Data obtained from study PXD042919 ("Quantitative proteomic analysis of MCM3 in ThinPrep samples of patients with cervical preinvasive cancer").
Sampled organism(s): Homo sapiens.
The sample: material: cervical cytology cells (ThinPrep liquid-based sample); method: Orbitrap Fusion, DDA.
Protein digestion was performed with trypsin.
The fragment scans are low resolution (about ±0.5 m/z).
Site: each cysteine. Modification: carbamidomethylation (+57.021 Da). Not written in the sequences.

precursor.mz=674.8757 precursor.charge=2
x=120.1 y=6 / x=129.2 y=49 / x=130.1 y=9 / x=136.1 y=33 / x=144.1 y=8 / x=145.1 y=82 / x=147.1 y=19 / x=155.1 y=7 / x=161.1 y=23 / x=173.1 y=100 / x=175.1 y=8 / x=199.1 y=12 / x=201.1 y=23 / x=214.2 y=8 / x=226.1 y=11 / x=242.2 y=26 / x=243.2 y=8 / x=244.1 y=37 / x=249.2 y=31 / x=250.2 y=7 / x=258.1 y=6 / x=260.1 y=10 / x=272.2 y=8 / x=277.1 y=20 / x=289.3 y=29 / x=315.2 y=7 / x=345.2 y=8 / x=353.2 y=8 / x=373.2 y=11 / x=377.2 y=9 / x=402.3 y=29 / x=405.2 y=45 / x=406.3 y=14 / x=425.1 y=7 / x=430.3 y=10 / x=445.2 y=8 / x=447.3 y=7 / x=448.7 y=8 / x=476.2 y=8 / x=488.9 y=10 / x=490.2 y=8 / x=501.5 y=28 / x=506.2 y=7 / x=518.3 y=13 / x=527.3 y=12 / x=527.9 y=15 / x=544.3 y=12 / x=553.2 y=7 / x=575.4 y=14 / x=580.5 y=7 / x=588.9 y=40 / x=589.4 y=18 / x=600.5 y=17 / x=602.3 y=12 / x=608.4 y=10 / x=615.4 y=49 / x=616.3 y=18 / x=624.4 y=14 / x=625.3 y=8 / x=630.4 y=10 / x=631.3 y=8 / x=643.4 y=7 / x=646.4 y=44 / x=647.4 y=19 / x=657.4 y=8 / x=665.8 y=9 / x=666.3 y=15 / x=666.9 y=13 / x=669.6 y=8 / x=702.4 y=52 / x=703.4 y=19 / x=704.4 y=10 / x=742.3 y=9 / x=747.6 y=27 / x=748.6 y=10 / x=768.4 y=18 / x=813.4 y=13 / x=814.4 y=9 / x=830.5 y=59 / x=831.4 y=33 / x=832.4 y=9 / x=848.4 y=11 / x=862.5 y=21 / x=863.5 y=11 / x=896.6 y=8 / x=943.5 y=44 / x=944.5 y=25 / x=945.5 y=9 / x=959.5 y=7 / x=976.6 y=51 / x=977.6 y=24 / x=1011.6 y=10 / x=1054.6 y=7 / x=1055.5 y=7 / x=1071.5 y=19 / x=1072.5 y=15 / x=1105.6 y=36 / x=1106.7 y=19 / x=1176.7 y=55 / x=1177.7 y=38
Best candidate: TAAENDFVVLK[+14.0157]K - fairly high
Mods: methylation on K11
Formula: C61H101N15O19
Calculated mass: 1347.7398 Da
Mass error: -2.2 ppm
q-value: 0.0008
Source protein: Keratin, type II cytoskeletal 4 (KRT4, P19013)
Location: 235-246
Protein's organism: Homo sapiens
Precursor neutral mass: 1347.737 Da
Marked peaks: immonium F at 120.1, y1-H2O at 129.2, a2 at 145.1, y1 at 147.1, b2-H2O at 155.1, b2 at 173.1, b3-H2O at 226.1, b3 at 244.1, y2-NH3 at 272.2, y2 at 289.3, a4 at 345.2, b4 at 373.2, y3 at 402.3, y8^2 at 488.9, y4 at 501.5, y9^2 at 553.2, y10^2 at 588.9, y5 at 600.5, b6 at 602.3, y11^2 at 624.4, parent-H2O^2 at 665.8, y6 at 747.6, y6 M+1 at 748.6, b8-H2O at 830.5, b8-H2O M+1 at 831.4, b8 at 848.4, y7 at 862.5, y7 M+1 at 863.5, y8-NH3 at 959.5, y8 at 976.6, y8 M+1 at 977.6, y9 at 1105.6, y9 M+1 at 1106.7, y10 at 1176.7, y10 M+1 at 1177.7